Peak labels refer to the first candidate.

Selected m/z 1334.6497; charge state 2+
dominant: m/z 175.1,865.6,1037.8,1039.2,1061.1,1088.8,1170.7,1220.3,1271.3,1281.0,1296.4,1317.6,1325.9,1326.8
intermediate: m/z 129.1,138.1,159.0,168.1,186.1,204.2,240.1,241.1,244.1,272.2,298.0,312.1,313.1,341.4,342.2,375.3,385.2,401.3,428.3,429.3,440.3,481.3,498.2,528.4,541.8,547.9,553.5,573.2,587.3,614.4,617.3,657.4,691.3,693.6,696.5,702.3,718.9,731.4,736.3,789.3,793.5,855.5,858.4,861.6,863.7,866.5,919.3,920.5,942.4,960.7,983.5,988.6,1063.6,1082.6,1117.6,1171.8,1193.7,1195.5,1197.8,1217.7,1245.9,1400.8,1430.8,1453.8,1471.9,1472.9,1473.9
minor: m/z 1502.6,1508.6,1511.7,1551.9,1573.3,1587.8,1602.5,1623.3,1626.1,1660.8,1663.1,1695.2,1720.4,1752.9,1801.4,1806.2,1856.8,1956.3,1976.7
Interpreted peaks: y1 +R at 175.1, y3 +SL at 375.3, y5 +LE at 617.3, y6 +N at 731.4, y8 +KE at 988.6, y9 +E at 1117.6, y11 +SL at 1317.6, y20++ at 1170.7, b5 at 573.2, b6 +E at 702.3, b7 +S at 789.3, b14 at 1551.9, b3-NH3 at 312.1, b4-H2O at 440.3, prec-H2O++ at 1325.9
Possible peptides:
1) KSLEDESQETFGSLEKENLESLR: near certain
Mods: none
Elemental formula: C112H182N30O45
Calculated mass: 2667.2875 Da
Mass error: -1.0 ppm
Bonds covered: 11 of 22
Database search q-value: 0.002
Protein: Nestin (Nes, Q6P5H2)
Location: 1009-1031
Species: Mus musculus
Stretches of unproven order: K1-L3, E4-D5, Q8-G12, S13-L14, K16-E17, L19-E20, S21-L22

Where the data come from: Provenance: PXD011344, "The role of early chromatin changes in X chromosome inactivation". This one is from Mus musculus. The protein sample was treated with trypsin for digestion. Spectra were recorded on Orbitrap Fusion using HCD fragmentation. Fragment masses are of low resolution, good to about 0.5 m/z.